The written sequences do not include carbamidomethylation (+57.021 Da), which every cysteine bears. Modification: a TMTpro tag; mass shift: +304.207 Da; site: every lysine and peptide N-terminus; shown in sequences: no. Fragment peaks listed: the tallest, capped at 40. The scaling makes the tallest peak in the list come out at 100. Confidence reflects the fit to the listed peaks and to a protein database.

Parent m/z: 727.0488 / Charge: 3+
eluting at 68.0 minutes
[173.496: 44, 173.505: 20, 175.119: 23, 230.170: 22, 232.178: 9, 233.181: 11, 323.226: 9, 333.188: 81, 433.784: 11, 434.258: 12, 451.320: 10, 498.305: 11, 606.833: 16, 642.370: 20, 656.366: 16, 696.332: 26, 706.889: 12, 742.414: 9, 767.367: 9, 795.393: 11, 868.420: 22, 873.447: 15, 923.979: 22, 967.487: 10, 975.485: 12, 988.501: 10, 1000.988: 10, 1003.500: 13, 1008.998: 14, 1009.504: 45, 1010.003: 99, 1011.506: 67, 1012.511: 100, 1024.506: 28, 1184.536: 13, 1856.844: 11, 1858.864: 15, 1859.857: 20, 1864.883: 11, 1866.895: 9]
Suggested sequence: EKECGVTATFDASR [confident]
Modifications: only the fixed ones | Intensity explained: 36% | Bond coverage: 10 of 13 | Taxon: Mus musculus | Observed mass: 2178.125 Da | Order not fixed by the main ion series: T9-D11, A12-S13
Identified fragments: 333.188 [y3], 1024.506 [y10], 696.332 [y6], 175.119 [y1], 868.420 [y8], 923.979 [b11^2+], 606.833 [b5^2+], 656.366 [b6^2+], 873.447 [y13^2+], 1184.536 [y11], 434.258 [b1], 706.889 [b7^2+], 433.784 [b2^2+], 498.305 [b3^2+], 967.487 [y9], 742.414 [b8^2+], 767.367 [y7]

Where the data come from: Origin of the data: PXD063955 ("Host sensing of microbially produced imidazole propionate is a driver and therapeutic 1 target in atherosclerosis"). The biological material was derived from Mus musculus. enzyme=trypsin. The spectra come from Orbitrap Fusion, and fragmentation was by HCD.